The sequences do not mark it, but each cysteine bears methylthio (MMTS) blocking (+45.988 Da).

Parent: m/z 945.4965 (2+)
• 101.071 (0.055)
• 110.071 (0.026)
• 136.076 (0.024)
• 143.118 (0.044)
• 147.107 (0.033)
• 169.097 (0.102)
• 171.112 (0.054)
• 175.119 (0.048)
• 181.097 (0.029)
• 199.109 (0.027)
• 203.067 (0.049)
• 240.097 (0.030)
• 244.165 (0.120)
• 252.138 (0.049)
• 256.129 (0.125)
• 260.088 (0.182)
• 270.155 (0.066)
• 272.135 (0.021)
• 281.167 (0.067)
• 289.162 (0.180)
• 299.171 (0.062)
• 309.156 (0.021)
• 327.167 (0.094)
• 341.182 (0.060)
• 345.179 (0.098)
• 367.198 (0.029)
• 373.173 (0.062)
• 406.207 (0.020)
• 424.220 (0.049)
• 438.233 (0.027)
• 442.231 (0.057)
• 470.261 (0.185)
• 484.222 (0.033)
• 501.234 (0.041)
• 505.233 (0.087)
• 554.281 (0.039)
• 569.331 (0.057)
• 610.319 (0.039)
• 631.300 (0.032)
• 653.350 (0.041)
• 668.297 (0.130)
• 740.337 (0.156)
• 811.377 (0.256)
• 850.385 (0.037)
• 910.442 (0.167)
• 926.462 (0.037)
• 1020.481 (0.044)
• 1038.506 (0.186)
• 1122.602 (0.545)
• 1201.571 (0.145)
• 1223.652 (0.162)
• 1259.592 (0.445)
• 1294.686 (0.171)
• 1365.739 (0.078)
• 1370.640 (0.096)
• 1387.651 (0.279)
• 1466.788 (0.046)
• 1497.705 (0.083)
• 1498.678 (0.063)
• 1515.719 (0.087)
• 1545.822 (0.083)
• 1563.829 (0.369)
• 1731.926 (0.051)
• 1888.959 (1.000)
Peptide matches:
1) SAPAPTAATPVEVEVPEPK	confident, 99%
PTMs: none
Monoisotopic mass: 1888.9782 Da
Intensity explained: 36%
Bonds covered: 11 of 18
Order not shown by the fragments: S1-A2, P10-E14, P16-E17, P18-K19
Fragment annotation: y2 at 244.165, y4 at 470.261, y5 at 569.331, y10 at 1122.602, y11 at 1223.652, y12 at 1294.686, y13 at 1365.739, y14 at 1466.788, y15 at 1563.829, y17 at 1731.926, b3 at 256.129, b4 at 327.167, b5 at 424.220, y15-H2O at 1545.822, b4-H2O at 309.156, b5-H2O at 406.207, a4 at 299.171, internal APTA at 341.182, internal TAAT at 345.179, internal PAPT at 367.198, internal PAPTA at 438.233, internal PTAAT at 442.231, internal PVEVE at 554.281, internal PVEVEV at 653.350

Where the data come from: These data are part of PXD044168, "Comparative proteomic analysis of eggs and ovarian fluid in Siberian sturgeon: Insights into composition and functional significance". The sample material stems from Acipenser baerii. Proteolytic enzyme: trypsin. Measured on Orbitrap Exploris 480.